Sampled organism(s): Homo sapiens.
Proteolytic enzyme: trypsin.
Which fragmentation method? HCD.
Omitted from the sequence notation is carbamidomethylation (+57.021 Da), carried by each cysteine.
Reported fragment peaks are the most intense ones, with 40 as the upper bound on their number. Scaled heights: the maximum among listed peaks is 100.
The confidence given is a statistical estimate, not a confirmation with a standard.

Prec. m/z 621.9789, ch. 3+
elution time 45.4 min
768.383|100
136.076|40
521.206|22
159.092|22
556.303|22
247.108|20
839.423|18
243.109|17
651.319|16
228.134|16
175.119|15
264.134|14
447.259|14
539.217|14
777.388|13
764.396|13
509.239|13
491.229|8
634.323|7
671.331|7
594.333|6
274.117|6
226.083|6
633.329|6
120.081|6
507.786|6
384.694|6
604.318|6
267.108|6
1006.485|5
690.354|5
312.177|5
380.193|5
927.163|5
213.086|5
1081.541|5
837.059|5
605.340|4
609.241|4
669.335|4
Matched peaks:
y1 +R	175.12
y2 +H	312.18
y4 +ML	556.30
y5 +D	671.33
y6 +P	768.38
y6 2+	384.69
y7 +A	839.42
y9 +NQ	1081.54
b5	669.34
y13-H2O 2+	777.39
b2-H2O	274.12
b4-NH3	539.22
b5-H2O	651.32
b6-H2O	764.40
b8-H2O	1006.49
a2	264.13
internal PD	213.09
internal LN	228.13
internal NQ	243.11
imm(Y)	136.08
Candidates, best first:
1. QYYTLLNQAPDMLHR isolated at M+1 90%
Chemical formula: C83H127N23O24S
Calculated mass: 1861.9145 Da
Intensity explained: 66%
Backbone bonds with an ion: 8 of 14
From protein: Ras GTPase-activating protein-binding protein 1 (G3BP1, Q13283)
Observed mass: 1862.915 Da (M+1 peak)
Order not fixed by the main ion series: Q1-L5, N7-Q8, M12-L13